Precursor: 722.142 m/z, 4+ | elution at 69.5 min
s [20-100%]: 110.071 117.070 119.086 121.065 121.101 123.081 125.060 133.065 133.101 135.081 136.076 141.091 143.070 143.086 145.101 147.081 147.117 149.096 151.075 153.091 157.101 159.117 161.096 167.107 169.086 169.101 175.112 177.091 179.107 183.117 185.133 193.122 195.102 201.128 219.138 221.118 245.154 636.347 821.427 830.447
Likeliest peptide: [TMT6plex]-VTEVDGVLDALHGSVLTEGQYQAVR - 60%
Fragment assignments: 110.07: immonium H, 136.08: immonium Y, 636.35: y5, 821.43: y7, 830.45: b6

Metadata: The sample was sourced from Mus musculus. Protease used: trypsin. Acquisition details: instrument Orbitrap Exploris 240, fragmentation HCD.